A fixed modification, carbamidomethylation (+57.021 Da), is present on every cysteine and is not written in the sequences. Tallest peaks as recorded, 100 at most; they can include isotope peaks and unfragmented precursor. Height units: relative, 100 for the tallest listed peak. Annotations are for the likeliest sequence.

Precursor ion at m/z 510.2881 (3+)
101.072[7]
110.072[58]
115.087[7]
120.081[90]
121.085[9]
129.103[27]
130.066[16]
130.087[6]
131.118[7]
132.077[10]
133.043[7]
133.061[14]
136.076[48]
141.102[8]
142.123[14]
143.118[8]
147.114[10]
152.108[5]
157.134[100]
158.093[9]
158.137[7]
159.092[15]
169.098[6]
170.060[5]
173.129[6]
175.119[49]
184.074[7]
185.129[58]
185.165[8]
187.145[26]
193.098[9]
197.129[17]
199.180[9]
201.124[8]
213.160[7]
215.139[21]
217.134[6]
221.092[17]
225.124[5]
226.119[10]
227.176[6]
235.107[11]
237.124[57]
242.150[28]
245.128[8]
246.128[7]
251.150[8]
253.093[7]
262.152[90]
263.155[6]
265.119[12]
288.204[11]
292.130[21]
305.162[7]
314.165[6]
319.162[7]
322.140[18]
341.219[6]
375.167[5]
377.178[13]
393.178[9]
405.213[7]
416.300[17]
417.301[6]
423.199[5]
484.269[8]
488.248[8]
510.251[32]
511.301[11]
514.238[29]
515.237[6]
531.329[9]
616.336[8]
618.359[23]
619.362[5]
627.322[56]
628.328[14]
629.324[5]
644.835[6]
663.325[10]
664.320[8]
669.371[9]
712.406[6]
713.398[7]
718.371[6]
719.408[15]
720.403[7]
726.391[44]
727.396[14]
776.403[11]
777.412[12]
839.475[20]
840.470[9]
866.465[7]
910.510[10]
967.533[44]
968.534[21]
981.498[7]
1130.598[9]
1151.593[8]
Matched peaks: 175.119 [y(1)], 262.152 [y(2)], 377.178 [y(3)], 514.238 [y(4)], 627.322 [y(5)], 314.165 [y(5)++], 726.391 [y(6)], 839.475 [y(7)], 910.510 [y(8)], 967.533 [y(9)], 484.269 [y(9)++], 1130.598 [y(10)], 185.129 [b(2)], 158.093 [y(1)-NH3], 245.128 [y(2)-NH3], 305.162 [y(5)-H2O++], 157.134 [a(2)], 185.165 [internal LV-CO], 187.145 [internal IT-CO], 193.098 [internal YG-CO], 197.129 [internal IT-H2O], 199.180 [internal LI-CO], 213.160 [internal LV], 215.139 [internal IT], 221.092 [internal YG], 227.176 [internal LI], 237.124 [internal TY-CO], 242.150 [internal GAL], 251.150 [internal LH], 253.093 [internal HD], 265.119 [internal TY], 292.130 [internal YGA], 322.140 [internal TYG], 341.219 [internal GALV], 393.178 [internal TYGA], 405.213 [internal YGAL], 110.072 [imm. H], 136.076 [imm. Y], 158.137 [a(2) M+1], 263.155 [y(2) M+1], 515.237 [y(4) M+1], 628.328 [y(5) M+1], 727.396 [y(6) M+1], 968.534 [y(9) M+1]
Peptide: ALITYGALVLHDSR
Probability: 0.99
Modifications: none
Elemental formula: C69H113N19O20
Error: +1.0 ppm
Share of listed intensity explained: 63%
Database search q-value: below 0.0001
From protein: Isopenicillin N synthase-like Fe(2+) 2OG dioxygenase domain-containing protein (NCU07539, Q7S309)
Measured neutral mass: 1527.842 Da
Order taken from the database: A1-L2, I3-T4

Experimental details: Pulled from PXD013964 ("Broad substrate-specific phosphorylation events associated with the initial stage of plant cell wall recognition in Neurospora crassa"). The sample comes from Neurospora crassa. Experimental condition: strain: FGSC 2489; genotype: wild type; medium: Vogel's salts, pre-grown on 2% sucrose; treatment: D-xylose; dose: 2 mM; time: 2 minute. The proteins underwent trypsin digestion. MS used: Q Exactive.